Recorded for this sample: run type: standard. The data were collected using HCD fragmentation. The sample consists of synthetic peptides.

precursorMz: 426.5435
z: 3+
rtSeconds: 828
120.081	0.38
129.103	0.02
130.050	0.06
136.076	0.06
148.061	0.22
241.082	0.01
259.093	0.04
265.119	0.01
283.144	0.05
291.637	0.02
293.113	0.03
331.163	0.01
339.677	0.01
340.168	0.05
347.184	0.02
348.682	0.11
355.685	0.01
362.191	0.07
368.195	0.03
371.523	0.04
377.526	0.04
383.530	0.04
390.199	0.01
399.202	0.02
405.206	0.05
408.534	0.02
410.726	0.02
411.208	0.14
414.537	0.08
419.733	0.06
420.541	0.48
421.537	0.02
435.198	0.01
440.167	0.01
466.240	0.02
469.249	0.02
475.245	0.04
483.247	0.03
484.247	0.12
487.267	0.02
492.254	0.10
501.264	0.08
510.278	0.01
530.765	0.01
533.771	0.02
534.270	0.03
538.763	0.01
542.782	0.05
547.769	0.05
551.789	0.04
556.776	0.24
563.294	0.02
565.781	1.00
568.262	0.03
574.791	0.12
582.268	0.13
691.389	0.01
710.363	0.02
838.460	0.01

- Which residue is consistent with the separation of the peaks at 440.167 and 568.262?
  Measured gap 128.095 versus residue mass 128.095: a match to lysine (K).

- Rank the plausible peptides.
  FYRDKKYEE (99%)

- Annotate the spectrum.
  imm F = 120.081, y1-18 = 130.050, imm Y = 136.076, y1 = 148.061, y2-18 = 259.093, int YE-28 = 265.119, a2 = 283.144, b4^2 = 291.637, int YE = 293.113, y5-18^2 = 339.677, y5-17^2 = 340.168, y5^2 = 348.682, b5^2 = 355.685, b6-18^2 = 410.726, b6^2 = 419.733, precursor-18^3 = 420.541, int YRD = 435.198, y3 = 440.167, y7-18^2 = 475.245, y7^2 = 484.247, b7-18^2 = 492.254, b7^2 = 501.264, b8-18^2 = 556.776, int YRDK = 563.294, b8^2 = 565.781, y4 = 568.262, b4 = 582.268, b5 = 710.363, b6 = 838.460

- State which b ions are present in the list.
  b4, b5, b6, b7 and b8.

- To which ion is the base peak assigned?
  m/z 565.781 is identified as b8^2, representing the first 8 residues (FYRDKKYE), charge 2+.